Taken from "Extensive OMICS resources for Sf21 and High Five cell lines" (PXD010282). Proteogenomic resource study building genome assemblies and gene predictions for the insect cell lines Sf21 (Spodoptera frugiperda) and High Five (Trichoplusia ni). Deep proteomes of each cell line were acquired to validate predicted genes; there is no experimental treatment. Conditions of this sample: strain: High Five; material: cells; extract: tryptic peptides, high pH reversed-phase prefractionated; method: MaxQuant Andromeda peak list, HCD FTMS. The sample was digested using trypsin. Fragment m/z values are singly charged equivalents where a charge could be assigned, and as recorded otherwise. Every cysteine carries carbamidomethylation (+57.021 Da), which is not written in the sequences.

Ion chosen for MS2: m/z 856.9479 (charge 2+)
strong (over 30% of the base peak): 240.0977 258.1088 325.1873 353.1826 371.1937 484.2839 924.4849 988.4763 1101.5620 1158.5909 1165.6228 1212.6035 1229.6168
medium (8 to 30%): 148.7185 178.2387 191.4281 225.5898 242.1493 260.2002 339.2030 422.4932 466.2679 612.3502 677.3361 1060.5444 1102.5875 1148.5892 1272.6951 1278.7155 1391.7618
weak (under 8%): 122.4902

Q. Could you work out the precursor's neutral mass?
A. A neutral mass of 1711.881 Da follows from (m/z − 1.00728) × 2.

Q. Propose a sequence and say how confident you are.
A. EQLIQIDELM(+15.99)HSIK
Reliability: 99%
Other candidates: nothing close

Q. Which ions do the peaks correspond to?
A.
y2+	260.2002
y8+	988.4763
y9+	1101.5620
b2+	258.1088
b3+	371.1937
b4+	484.2839
b10+	1229.6168
y8-CH4SO+	924.4849
y10-CH4SO+	1165.6228
y11-CH4SO+	1278.7155
b2-H2O+	240.0977
b3-H2O+	353.1826
b4-H2O+	466.2679
b10-NH3+	1212.6035
internal QL	242.1493

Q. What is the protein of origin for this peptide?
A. Mitochondrial proton/calcium exchanger protein (LOC118276261, A0A2H1VBJ8, Spodoptera frugiperda), residues 606 to 619 (shared; other genes: 1).

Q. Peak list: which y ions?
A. y2, y8 and y9.

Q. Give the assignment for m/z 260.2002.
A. The peak at m/z 260.2002 comes from y2+, that is, the last 2 residues (IK), charge 1+.